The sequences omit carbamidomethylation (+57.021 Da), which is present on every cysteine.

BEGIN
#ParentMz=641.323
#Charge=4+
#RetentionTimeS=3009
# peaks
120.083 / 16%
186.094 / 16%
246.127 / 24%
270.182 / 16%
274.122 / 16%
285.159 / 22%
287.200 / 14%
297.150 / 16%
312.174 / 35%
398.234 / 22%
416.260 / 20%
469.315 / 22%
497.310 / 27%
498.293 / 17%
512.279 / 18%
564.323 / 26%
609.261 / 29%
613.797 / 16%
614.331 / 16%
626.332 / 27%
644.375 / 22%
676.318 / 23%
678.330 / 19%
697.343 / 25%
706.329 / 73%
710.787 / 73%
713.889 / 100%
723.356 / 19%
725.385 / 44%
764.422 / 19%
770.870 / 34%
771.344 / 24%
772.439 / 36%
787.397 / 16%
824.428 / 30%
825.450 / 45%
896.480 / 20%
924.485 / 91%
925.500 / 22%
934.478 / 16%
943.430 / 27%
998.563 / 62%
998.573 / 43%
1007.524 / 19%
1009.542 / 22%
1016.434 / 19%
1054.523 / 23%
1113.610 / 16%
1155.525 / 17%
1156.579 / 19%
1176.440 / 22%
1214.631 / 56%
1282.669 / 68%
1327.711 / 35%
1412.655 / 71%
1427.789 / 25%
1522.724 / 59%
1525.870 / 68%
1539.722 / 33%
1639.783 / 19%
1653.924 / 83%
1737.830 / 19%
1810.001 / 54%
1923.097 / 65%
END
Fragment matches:
m/z 924.485: b10
m/z 706.329: y13^2
m/z 1522.724: y14-17
m/z 825.450: b9
m/z 312.174: y2
m/z 1539.722: y14
m/z 609.261: y4
m/z 626.332: internal PPGLFN
m/z 564.323: b7
m/z 697.343: y13-18^2
m/z 1054.523: y8
m/z 925.500: b10 iso1
m/z 896.480: a10
m/z 1737.830: y16
m/z 512.279: internal PPGLF
m/z 1155.525: y9
m/z 297.150: b4
m/z 613.797: y10^2
m/z 120.083: imm(F)
Ranked matches:
  AGAPPGLFNVVQGGAATGQFLCHHR (prob. 0.90)
PTMs: only the fixed ones
Formula: C113H172N36O31S
Monoisotopic mass: 2561.2710 Da
Intensity explained: 29%
Order not shown by the fragments: A1-P4, P5-L7, F8-N9, G13-A15, G18-L21, C22-H23, H24-R25

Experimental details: The sample was digested using trypsin.